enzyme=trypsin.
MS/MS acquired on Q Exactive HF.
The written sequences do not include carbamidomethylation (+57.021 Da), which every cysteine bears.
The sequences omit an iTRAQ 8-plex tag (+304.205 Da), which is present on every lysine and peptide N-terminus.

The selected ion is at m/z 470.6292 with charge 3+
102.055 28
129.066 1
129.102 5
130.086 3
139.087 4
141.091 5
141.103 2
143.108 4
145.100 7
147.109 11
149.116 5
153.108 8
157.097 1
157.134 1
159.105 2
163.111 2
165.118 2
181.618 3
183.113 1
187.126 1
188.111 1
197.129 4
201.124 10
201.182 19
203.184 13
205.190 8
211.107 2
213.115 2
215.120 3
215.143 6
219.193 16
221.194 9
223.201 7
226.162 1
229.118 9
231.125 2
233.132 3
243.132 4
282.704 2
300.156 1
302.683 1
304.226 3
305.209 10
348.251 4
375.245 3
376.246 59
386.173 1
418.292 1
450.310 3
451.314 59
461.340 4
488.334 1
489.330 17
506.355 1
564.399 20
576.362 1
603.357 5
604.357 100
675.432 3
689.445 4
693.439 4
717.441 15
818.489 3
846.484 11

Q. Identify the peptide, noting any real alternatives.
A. AIDLEIK, probability 0.98

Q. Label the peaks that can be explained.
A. 102.055 is imm E; 201.124 is ID-28 internal; 226.162 is y1^2; 229.118 is ID internal; 243.132 is LE internal; 282.704 is y2^2; 305.209 is tag ion; 348.251 is a1; 376.246 is b1; 451.314 is y1; 461.340 is a2; 489.330 is b2; 564.399 is y2; 576.362 is a3; 604.357 is b3; 675.432 is y3-18; 689.445 is a4; 693.439 is y3; 717.441 is b4; 818.489 is a5; 846.484 is b5